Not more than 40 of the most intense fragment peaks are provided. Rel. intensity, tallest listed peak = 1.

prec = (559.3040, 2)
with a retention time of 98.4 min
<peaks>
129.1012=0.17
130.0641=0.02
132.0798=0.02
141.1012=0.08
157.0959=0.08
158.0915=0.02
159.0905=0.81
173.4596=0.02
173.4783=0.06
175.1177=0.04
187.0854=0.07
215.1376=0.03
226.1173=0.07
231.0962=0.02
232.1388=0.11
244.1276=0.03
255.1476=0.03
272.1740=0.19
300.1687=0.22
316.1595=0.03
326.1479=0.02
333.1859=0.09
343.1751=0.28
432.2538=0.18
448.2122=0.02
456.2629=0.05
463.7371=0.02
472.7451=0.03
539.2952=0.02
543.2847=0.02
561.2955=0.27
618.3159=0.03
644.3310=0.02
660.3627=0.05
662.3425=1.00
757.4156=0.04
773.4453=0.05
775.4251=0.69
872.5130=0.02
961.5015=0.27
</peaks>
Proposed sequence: (carb)-LWITEVTGR
Confidence: probable, 85%
Modifications: carbamylation on the N-terminus | Precursor mass error: +0.6 ppm | Bond coverage: 8 of 8
Peak annotations: 175.12 y1, 232.14 y2, 333.19 y3, 432.25 y4, 561.30 y5, 662.34 y6, 775.43 y7, 961.50 y8, 157.10 b1, 343.18 b2, 158.09 y1-17, 316.16 y3-17, 543.28 y5-18, 644.33 y6-18, 757.42 y7-18, 472.75 y8-17^2+, 539.30 b4-18, 129.10 a1, 215.14 internal-IT, 231.10 internal-TE, 272.17 internal-WI-28, 300.17 internal-WI, 159.09 Imm-W

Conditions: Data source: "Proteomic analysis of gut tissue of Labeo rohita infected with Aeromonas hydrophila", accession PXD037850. Sample organism: Labeo rohita. Recorded for this sample: material: intestine tissue; treatment: vehicle (PBS injection); time: 48 hours post infection. Digestion: trypsin. Peptides were fragmented with HCD and the spectra were recorded on Orbitrap Fusion.